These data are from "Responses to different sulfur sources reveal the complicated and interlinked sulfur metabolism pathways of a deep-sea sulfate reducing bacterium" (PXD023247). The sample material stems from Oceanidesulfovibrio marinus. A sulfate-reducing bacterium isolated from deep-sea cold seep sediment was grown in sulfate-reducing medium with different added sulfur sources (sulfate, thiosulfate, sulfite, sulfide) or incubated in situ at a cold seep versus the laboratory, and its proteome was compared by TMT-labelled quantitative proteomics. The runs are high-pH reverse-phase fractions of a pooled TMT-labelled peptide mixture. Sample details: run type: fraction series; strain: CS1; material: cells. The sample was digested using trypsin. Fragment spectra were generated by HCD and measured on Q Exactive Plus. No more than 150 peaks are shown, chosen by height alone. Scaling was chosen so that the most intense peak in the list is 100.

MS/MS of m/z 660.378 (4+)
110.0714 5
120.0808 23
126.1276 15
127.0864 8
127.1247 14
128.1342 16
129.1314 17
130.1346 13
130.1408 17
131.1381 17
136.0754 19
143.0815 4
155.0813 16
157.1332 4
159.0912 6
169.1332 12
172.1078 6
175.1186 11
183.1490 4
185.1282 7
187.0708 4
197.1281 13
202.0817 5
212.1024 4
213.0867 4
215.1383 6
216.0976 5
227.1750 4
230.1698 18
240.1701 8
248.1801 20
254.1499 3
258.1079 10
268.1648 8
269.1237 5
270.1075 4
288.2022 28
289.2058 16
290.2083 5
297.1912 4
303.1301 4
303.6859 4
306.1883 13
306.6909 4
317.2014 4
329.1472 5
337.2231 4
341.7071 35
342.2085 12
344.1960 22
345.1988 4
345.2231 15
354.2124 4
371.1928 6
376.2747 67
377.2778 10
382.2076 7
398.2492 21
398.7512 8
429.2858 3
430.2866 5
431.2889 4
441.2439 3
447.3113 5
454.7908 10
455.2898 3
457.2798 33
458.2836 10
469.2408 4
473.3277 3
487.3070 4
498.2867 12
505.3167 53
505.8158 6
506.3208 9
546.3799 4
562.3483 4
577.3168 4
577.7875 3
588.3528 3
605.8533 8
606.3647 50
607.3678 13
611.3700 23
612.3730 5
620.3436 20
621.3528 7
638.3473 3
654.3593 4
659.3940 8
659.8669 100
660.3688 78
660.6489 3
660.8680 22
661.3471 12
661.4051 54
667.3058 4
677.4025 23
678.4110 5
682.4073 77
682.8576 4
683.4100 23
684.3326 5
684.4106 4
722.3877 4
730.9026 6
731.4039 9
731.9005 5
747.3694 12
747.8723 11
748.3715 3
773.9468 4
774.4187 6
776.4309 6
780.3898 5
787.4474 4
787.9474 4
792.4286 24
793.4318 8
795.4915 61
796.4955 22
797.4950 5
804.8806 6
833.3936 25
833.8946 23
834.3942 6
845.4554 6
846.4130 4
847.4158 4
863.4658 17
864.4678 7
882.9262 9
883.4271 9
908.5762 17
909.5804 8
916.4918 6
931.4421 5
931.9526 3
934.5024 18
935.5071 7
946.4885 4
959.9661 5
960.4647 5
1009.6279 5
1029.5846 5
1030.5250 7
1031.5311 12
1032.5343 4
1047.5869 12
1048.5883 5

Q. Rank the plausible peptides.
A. (+229.16)-GPNLAIITNSGGPGILAADATEK(+229.16)
Est. probability: 99%

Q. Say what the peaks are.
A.
| m/z | ion |
|---|---|
| 126.13 | reporter ion |
| 127.09 | internal GP-CO |
| 127.12 | reporter ion |
| 128.13 | reporter ion |
| 129.13 | reporter ion |
| 130.13 | reporter ion |
| 130.14 | reporter ion |
| 131.14 | reporter ion |
| 143.08 | internal AA |
| 155.08 | internal GP |
| 157.13 | internal LA-CO |
| 185.13 | internal LA |
| 187.07 | internal AD |
| 197.13 | internal IT-H2O |
| 202.08 | internal NS |
| 212.10 | internal PN |
| 215.14 | internal IT |
| 216.10 | internal TN |
| 227.18 | internal II |
| 230.17 | tag ion |
| 258.11 | internal AAD |
| 268.16 | internal PGI |
| 269.12 | internal GGPG |
| 303.13 | internal TNS |
| 303.69 | y3^2 |
| 329.15 | internal AADA |
| 371.19 | internal LAAD |
| 376.27 | y1 |
| 377.28 | y1 isotope |
| 487.31 | y2-H2O |
| 498.29 | b3 |
| 505.32 | y2 |
| 506.32 | y2 isotope |
| 588.35 | y3-H2O |
| 606.36 | y3 |
| 607.37 | y3 isotope |
| 611.37 | b4 |
| 612.37 | b4 isotope |
| 659.39 | y4-H2O |
| 677.40 | y4 |
| 678.41 | y4 isotope |
| 682.41 | b5 |
| 683.41 | b5 isotope |
| 684.41 | b5 2nd isotope |
| 774.42 | y5-H2O |
| 792.43 | y5 |
| 793.43 | y5 isotope |
| 795.49 | b6 |
| 796.50 | b6 isotope |
| 797.50 | b6 2nd isotope |
| 845.46 | y6-H2O |
| 863.47 | y6 |
| 864.47 | y6 isotope |
| 908.58 | b7 |
| 909.58 | b7 isotope |
| 916.49 | y7-H2O |
| 934.50 | y7 |
| 935.51 | y7 isotope |
| 1009.63 | b8 |
| 1029.58 | y8-H2O |
| 1047.59 | y8 |
| 1048.59 | y8 isotope |

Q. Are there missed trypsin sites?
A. No missed cleavages.

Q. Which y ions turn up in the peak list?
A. y1, y2, y3, y4, y5, y6, y7 and y8.

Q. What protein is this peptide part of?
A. CoA-binding protein (E8L03_07870, A0ABX6NE19), residues 301 to 323 (shared; other genes: 1).

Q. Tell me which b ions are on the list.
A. b3, b4, b5, b6, b7 and b8.